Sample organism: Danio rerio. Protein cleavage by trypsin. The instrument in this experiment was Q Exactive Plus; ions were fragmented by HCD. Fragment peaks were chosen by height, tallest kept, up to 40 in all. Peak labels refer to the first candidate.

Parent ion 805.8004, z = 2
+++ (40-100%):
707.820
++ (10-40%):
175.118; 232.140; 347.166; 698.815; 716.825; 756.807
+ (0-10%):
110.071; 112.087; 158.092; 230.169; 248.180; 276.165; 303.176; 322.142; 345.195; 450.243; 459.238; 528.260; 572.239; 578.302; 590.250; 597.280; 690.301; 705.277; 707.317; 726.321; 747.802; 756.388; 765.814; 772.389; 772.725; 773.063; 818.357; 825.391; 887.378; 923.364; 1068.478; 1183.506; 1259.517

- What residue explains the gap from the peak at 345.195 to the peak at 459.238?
  The distance between the peaks is 114.043, which fits the residue mass of asparagine (N), 114.043.

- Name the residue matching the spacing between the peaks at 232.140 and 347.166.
  The spacing of 115.026 matches aspartate (D), whose residue mass is 115.027.

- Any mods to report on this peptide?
  Yes, it carries a TMT 6/10/11-plex tag on the N-terminus, phosphorylation on S3 and phosphorylation on S4.

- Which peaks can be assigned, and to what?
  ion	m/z
y1 +R	175.118
y2 +G	232.140
y3 +D	347.166
y5 +QD	590.250
y6 +D	705.277
y7 +L	818.357
b1 +(tmt)-D	345.195
b2 +N	459.238
y1-17	158.092
y5-18	572.239
y8-98	887.378
b3-98	528.260
b6-98	923.364
prec-98^2	756.807
imm. R-17	112.087
intact tag	230.169

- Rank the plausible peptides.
  (tmt)-DNS(ph)S(ph)LDQDDGR (0.99)